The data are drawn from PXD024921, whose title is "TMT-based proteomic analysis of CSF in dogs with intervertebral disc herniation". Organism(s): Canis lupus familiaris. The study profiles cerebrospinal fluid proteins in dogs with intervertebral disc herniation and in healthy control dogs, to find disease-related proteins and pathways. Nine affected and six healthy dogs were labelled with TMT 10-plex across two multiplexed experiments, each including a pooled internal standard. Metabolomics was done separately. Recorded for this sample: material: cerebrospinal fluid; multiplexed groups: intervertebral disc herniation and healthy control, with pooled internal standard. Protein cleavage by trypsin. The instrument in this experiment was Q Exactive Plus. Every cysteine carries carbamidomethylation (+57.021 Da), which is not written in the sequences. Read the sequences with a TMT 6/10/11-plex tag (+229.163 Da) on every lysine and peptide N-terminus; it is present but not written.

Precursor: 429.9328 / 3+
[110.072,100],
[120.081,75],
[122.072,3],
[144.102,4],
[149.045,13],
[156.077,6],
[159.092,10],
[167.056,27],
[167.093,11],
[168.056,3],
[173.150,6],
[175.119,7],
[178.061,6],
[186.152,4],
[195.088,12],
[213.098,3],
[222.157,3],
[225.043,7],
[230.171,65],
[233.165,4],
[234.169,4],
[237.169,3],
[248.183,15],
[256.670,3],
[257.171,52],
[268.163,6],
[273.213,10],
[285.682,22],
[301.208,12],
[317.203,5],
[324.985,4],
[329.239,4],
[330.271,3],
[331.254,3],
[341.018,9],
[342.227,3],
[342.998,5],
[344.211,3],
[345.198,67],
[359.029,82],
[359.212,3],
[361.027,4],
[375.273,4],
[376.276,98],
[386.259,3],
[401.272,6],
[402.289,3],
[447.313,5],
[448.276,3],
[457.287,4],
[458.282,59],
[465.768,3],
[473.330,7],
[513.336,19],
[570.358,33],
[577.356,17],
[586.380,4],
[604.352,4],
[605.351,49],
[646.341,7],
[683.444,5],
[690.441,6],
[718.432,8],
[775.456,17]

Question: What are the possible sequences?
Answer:
* N[+0.9840]LFLGHK | 99%

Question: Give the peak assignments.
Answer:
376.276,y1
513.336,y2
257.171,y2++
570.358,y3
285.682,y3++
683.444,y4
342.227,y4++
345.198,b1
458.282,b2
605.351,b3
718.432,b4
775.456,b5
317.203,a1
577.356,a3
690.441,a4
167.093,internal-GH-CO
195.088,internal-GH
110.072,H immonium
120.081,F immonium
230.171,intact tag